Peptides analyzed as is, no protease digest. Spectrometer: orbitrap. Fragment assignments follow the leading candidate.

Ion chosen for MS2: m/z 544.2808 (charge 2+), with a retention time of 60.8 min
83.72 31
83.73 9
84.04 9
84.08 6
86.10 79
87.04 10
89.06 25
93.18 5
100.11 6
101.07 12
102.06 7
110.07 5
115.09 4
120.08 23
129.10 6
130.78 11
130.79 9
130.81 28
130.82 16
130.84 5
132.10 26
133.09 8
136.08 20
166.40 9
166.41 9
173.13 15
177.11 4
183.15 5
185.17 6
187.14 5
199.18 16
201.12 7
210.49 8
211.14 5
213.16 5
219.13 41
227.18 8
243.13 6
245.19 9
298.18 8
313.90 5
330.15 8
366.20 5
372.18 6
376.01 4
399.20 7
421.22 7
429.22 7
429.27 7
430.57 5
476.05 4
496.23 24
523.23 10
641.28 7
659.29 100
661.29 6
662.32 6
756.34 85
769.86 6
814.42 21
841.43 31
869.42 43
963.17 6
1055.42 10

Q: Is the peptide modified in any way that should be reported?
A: Negative.

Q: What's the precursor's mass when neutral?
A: The neutral mass is 1086.547 Da, from (m/z − 1.00728) × 2.

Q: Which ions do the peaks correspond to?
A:
86.10: imm. L/I
110.07: imm. H
132.10: y1
136.08: imm. Y
183.15: internal-PL-CO
201.12: y2-H2O
211.14: internal-PL
219.13: y2
298.18: internal-PLS
330.15: b5²⁺
429.27: y4
496.23: b4
641.28: b5-H2O
659.29: b5
756.34: b6
841.43: a7
869.42: b7

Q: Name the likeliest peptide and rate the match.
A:
1) RHSDYPLSL [99%]

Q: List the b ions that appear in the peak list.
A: b4, b5, b6 and b7.

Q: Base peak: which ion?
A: m/z 659.29 is due to b5, that is, the first 5 residues (RHSDY), charge 1+.

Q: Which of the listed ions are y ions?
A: y1, y2 and y4.